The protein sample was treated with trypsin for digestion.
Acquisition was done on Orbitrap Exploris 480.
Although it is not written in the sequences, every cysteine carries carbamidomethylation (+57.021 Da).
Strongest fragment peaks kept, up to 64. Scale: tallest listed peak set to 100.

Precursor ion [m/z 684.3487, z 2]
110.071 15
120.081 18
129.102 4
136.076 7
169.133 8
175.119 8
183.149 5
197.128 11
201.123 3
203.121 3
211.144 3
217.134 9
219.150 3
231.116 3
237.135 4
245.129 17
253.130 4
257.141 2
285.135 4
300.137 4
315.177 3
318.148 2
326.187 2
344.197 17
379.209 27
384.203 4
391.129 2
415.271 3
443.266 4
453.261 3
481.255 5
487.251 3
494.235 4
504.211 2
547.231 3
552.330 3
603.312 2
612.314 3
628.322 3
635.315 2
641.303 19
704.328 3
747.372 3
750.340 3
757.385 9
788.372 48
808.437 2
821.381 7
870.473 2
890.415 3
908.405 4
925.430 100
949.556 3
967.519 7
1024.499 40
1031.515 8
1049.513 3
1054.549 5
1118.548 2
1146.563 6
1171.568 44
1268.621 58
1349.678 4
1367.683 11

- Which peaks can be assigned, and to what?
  {"110.07": "imm H", "120.08": "imm F", "169.13": "a2", "175.12": "y1", "197.13": "b2", "217.13": "internal PF-CO", "237.14": "internal VH", "245.13": "internal PF", "257.14": "internal HF-CO", "285.14": "internal HF", "326.19": "b3-H2O", "344.20": "b3", "379.21": "y3", "384.20": "internal FVH", "415.27": "a4", "443.27": "b4", "481.26": "internal PFVH", "494.24": "y4", "547.23": "internal HFFD", "628.32": "internal PFVHF", "641.30": "y5", "788.37": "y6", "908.41": "y7-NH3", "925.43": "y7", "1024.50": "y8", "1171.57": "y9", "1268.62": "y10", "1367.68": "precursor"}

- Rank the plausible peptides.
  VPFVHFFDGFR (99%)
Likely interfering peptide: VTITCEIISPIAM(ox)EEGLR (3+), giving b2 201.12, y5 603.31, b6 704.33, y6 750.34, y7 821.38, y9 1031.52, y10 1118.55